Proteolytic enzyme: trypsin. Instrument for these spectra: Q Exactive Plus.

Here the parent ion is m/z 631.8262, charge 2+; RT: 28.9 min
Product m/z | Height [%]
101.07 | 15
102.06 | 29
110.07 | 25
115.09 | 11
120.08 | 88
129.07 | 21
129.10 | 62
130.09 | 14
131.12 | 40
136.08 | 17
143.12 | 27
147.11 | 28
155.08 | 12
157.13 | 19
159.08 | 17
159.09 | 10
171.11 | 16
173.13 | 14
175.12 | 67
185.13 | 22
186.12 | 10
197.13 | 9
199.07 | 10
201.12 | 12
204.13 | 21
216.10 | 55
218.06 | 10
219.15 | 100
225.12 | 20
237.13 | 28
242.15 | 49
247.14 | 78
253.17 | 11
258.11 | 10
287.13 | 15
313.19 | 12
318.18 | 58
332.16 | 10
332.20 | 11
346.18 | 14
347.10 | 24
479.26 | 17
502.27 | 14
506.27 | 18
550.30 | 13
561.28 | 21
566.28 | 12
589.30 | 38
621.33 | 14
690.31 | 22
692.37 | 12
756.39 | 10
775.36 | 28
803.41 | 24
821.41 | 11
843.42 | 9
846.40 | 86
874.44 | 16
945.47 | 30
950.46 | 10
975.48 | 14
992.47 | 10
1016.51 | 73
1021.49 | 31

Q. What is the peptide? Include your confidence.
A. IQAEEAAAFNAK
Confidence: probable, 90%

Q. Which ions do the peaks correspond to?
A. imm. Q (101.07) | imm. E (102.06) | imm. F (120.08) | y1-H2O (129.10) | y1-NH3 (130.09) | y1 (147.11) | y2-NH3 (201.12) | b2-NH3 (225.12) | b2 (242.15) | b3 (313.19) | y3 (332.20) | y4 (479.26) | y5 (550.30) | y11-H2O++ (566.28) | y6 (621.33) | y7 (692.37) | y8-H2O (803.41) | y8 (821.41) | y9 (950.46) | y10 (1021.49)